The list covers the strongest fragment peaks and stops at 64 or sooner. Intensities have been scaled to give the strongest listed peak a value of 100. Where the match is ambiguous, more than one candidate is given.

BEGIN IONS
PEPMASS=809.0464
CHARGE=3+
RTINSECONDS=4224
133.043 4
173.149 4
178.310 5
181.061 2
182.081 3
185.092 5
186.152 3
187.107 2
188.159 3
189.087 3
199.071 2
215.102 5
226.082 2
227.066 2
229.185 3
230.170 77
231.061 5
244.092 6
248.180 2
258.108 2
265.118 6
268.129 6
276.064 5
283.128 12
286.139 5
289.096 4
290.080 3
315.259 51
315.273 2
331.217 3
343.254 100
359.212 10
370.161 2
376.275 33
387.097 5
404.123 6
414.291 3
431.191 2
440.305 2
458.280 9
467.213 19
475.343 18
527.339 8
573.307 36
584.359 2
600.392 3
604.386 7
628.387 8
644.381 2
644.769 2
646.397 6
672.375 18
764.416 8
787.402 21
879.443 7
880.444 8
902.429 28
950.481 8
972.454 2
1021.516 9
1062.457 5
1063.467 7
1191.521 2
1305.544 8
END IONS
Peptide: (+229.16)-EVDVDDC(+57.02)QDVAADC(+57.02)EVK(+229.16)
ID confidence: firm, 99%
Next best: none
Mods: a TMT 6/10/11-plex tag on the N-terminus, carbamidomethylation on C7, carbamidomethylation on C14 and a TMT 6/10/11-plex tag on K17 | Formula: C93[13C]8H163N23[15N]2O39S2 | Mass error: -0.7 ppm | Intensity explained: 50% | Bonds covered: 15 of 16 | Protein match: Thioredoxin (Txn, P10639) | Protein positions: 56-72 | Species: Mus musculus | Neutral mass: 2424.117 Da | Peptide ends: one end was not made by the enzyme | Order not fixed by the main ion series: Q8-D9
Assignments:
- 133.043: C(cam) immonium
- 230.170: cleaved tag
- 258.108: internal AAD
- 286.139: internal DVA
- 331.217: a1
- 359.212: b1
- 376.275: y1
- 404.123: internal DC(+57.02)Q
- 458.280: b2
- 475.343: y2
- 573.307: b3
- 604.386: y3
- 644.381: a4
- 672.375: b4
- 764.416: y4
- 787.402: b5
- 879.443: y5
- 902.429: b6
- 950.481: y6
- 1021.516: y7
- 1062.457: b7
- 1305.544: b9

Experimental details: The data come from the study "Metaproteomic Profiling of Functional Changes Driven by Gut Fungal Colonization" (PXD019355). This one is from Mus musculus. Experimental condition: material: jejunal tissue. Proteins were digested with trypsin. Run on Orbitrap Fusion Lumos, fragmented with HCD.